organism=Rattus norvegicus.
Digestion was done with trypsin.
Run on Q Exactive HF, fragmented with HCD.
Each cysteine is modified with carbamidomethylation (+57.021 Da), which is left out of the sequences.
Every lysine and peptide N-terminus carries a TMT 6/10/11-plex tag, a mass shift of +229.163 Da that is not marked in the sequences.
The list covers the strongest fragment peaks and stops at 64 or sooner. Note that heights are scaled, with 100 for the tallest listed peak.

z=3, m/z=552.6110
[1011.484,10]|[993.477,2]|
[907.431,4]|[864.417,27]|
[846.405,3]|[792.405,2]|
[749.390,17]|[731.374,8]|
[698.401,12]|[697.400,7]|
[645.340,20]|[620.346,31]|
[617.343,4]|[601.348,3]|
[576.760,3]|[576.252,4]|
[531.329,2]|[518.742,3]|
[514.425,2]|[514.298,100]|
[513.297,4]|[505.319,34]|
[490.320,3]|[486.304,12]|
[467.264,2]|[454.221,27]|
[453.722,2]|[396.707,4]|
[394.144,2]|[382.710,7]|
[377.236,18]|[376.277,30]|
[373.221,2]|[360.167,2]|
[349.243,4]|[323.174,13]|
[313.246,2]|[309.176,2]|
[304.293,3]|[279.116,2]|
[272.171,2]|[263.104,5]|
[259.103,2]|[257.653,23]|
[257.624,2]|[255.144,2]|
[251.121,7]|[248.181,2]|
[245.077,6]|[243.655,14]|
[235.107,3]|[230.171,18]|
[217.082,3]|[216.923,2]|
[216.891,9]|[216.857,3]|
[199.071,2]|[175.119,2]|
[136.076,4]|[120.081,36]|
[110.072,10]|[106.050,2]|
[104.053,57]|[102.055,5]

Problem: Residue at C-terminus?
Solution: Lysine, i.e. K.

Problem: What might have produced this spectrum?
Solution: FHMFDEDEK (near certain, 99%)

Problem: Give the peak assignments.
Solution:
102.055 imm. E
104.053 imm. M
110.072 imm. H
120.081 imm. F
217.082 int(DE-CO)
230.171 intact tag
235.107 int(FD-CO)
245.077 int(DE)
251.121 int(MF-CO)
257.653 b2++
263.104 int(FD)
279.116 int(MF)
323.174 b3++
349.243 a1
376.277 y1
377.236 b1
394.144 int(MFD)
396.707 b4++
454.221 b5++
486.304 a2
505.319 y2
514.298 b2
518.742 b6++
576.252 b7++
617.343 a3
620.346 y3
645.340 b3
731.374 y4-H2O
749.390 y4
792.405 b4
846.405 y5-H2O
864.417 y5
907.431 b5
993.477 y6-H2O
1011.484 y6

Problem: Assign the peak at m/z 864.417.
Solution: The peak at m/z 864.417 is assigned to y5, which represents the last 5 residues (DEDEK), charge 1+.

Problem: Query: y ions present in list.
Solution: y1, y2, y3, y4, y5 and y6.

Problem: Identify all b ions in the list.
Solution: b1, b2, b3, b4, b5, b6 and b7.

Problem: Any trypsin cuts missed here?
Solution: Missed sites: 0.